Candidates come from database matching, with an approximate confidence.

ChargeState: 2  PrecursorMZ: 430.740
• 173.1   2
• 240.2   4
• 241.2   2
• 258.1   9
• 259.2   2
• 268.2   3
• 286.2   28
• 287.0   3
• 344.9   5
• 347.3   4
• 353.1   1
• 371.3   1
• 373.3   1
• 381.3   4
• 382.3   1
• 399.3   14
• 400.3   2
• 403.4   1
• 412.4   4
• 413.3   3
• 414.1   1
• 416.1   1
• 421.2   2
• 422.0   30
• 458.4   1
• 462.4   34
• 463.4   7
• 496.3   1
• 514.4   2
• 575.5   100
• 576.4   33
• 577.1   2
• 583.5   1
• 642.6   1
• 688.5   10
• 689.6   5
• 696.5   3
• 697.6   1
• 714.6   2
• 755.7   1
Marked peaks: 347.3 (y3 +SLK); 462.4 (y4 +D); 575.5 (y5 +L); 688.5 (y6 +L); 344.9 (y6++); 173.1 (b2 +DG); 286.2 (b3 +L); 399.3 (b4 +L); 714.6 (b7 +DSL); 268.2 (b3-H2O); 381.3 (b4-H2O); 696.5 (b7-H2O); 258.1 (a3); 422.0 (precursor-H2O++); 382.3 (b4-H2O isotope); 400.3 (b4 isotope); 463.4 (y4 isotope); 576.4 (y5 isotope); 689.6 (y6 isotope); 697.6 (b7-H2O isotope)
Sequence: DGLLDSLK (confident, 99%)
Modified residues: none
Backbone bonds with an ion: 5 of 7
Measured neutral mass: 859.465 Da
Stretches of unproven order: D1-G2, S6-L7

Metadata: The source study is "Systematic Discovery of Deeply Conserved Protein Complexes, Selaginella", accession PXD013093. The sample was prepared from Selaginella moellendorffii. Experimental condition: run type: fraction series; material: green tissue; extract: native protein extract, size exclusion chromatography; fraction: SEC fraction 23. Digestion of the proteins employed trypsin. Instrument of acquisition: Orbitrap Fusion Lumos. Expect fragment mass errors of up to 0.5 m/z.